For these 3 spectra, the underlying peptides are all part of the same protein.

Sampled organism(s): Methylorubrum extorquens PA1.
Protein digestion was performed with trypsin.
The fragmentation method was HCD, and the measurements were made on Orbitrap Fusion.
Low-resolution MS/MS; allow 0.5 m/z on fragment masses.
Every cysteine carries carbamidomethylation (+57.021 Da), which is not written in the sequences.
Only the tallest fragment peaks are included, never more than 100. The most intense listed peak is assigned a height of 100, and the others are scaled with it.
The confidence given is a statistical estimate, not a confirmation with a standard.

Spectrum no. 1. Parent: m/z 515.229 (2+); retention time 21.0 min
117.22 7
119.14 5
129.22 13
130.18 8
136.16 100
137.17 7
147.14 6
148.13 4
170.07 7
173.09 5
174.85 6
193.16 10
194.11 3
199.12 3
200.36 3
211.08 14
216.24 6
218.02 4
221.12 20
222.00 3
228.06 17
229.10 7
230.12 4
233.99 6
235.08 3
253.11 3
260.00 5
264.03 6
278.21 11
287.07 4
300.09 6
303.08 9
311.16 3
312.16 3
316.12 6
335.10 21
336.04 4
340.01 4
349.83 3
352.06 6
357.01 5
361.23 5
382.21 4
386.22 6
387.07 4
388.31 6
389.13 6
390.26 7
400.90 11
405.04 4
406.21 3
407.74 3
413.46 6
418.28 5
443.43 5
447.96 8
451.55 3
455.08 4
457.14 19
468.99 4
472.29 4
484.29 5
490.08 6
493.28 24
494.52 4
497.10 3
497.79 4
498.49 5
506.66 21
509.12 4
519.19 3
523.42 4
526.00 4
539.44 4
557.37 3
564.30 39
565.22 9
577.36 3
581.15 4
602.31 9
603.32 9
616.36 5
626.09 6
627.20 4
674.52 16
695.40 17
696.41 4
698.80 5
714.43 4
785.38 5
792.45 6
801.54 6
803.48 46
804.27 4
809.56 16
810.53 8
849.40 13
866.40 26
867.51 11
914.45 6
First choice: YGNMASQMK
Assignment confidence: 0.99
Fragment assignments:
  129.22 y1-18
  147.14 y1
  193.16 a2
  221.12 b2
  278.21 y2
  335.10 b3
  406.21 y3
  493.28 y4
  519.19 b5-18
  564.30 y5
  565.22 y5 iso1
  695.40 y6
  696.41 y6 iso1
  849.40 y8-17
  866.40 y8
  867.51 y8 iso1

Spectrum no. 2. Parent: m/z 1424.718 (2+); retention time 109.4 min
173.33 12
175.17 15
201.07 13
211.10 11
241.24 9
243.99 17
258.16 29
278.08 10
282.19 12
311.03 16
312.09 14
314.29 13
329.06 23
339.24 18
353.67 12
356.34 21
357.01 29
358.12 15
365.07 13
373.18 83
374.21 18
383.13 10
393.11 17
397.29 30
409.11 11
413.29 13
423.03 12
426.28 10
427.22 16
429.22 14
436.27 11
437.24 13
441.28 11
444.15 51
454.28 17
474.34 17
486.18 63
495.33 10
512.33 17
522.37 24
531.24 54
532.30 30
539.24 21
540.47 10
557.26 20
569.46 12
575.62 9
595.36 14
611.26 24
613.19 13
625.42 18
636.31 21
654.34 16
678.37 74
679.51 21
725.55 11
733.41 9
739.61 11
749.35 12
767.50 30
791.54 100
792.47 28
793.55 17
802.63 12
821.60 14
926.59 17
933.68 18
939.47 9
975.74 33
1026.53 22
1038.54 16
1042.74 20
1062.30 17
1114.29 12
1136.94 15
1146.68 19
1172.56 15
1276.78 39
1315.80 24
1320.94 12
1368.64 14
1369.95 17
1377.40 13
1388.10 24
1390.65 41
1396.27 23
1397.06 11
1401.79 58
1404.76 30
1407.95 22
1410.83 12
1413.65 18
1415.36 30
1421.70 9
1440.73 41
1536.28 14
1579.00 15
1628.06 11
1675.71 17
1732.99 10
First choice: LDQEAPIATVEELADYDAIIFGTPTR
Assignment confidence: 0.99
Fragment assignments:
  175.17 y1
  201.07 a2
  211.10 b2-18
  258.16 y2-18
  329.06 a3
  339.24 b3-18
  357.01 b3
  373.18 y3
  374.21 y3 iso1
  474.34 y4
  486.18 b4
  531.24 y5
  539.24 b5-18
  557.26 b5
  636.31 b6-18
  654.34 b6
  678.37 y6
  679.51 y6 iso1
  749.35 b7-18
  767.50 b7
  791.54 y7
  792.47 y7 iso1
  939.47 b9
  975.74 y9
  1038.54 b10
  1146.68 y21^2+
  1368.64 y12
  1421.70 y13-18

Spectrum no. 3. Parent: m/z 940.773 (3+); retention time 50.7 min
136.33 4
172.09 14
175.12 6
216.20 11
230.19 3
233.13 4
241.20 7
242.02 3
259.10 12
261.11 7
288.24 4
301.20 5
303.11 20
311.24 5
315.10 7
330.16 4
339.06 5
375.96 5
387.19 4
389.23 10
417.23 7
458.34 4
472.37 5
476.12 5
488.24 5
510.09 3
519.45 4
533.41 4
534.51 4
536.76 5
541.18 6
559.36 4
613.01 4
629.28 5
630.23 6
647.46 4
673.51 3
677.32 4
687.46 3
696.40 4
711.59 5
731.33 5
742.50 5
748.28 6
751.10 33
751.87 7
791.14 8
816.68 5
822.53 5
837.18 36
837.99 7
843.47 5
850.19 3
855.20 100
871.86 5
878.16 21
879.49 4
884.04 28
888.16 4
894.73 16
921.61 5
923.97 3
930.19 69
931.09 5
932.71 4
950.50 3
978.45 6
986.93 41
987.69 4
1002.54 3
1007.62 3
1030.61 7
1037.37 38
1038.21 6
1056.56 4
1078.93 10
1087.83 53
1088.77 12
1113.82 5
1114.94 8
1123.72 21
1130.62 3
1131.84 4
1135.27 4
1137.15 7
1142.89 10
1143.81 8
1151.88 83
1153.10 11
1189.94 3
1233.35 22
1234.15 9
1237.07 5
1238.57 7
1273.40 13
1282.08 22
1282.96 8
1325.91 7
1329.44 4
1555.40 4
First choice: GNSPYGATTIADGDGSRQPSEVELDGAR
Assignment confidence: 0.99
Fragment assignments:
  172.09 b2
  175.12 y1
  259.10 b3
  303.11 y3
  629.28 b7-18
  630.23 b7-17
  647.46 b7
  731.33 b8-17
  748.28 b8
  751.10 y14^2+
  837.18 y16^2+
  855.20 y25^3+
  878.16 y26-18^3+ or y26-17^3+
  884.04 y26^3+
  894.73 y17^2+
  930.19 y18^2+
  986.93 y19^2+
  1037.37 y20^2+
  1078.93 y21-18^2+ or y21-17^2+
  1087.83 y21^2+
  1142.89 y23-18^2+ or y23-17^2+
  1151.88 y23^2+
  1233.35 y24^2+
  1273.40 y25-17^2+
  1282.08 y25^2+

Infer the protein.
NAD(P)H dehydrogenase (quinone) (Mext_4280, A9VY95).

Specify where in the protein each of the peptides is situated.
LDQEAPIATVEELADYDAIIFGTPTR (54-79), YGNMASQMK (80-88), GNSPYGATTIADGDGSRQPSEVELDGAR (157-184).

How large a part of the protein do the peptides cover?
63/199 residues (32%).